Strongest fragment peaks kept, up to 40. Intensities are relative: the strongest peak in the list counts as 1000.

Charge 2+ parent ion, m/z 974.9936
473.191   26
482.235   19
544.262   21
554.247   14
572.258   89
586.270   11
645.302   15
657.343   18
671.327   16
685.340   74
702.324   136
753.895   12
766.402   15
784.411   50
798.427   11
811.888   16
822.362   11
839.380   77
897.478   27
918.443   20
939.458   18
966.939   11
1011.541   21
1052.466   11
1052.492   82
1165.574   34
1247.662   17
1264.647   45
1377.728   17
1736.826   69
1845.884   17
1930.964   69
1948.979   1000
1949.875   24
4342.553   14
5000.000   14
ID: IVDDELVLNVHGYGYSR - 99%
Modified residues: none
Calculated monoisotopic mass: 1947.9690 Da
Share of listed intensity explained: 88%
Interpreted peaks:
482.235: y4
645.302: y5
702.324: y6
839.380: y7
1052.492: y9
1165.574: y10
1264.647: y11
1377.728: y12
753.895: y13++
1736.826: y15
918.443: y16++
572.258: b5
685.340: b6
784.411: b7
1011.541: b9
1247.662: b11
822.362: y7-NH3
554.247: b5-H2O
766.402: b7-H2O
544.262: a5
657.343: a6
1948.979: parent
473.191: DDEL internal

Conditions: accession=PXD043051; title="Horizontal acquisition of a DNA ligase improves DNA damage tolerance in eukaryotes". Species of origin: Adineta vaga. Sample conditions: material: whole animal soluble protein extract. The digesting enzyme was trypsin. Instrument used: timsTOF Pro.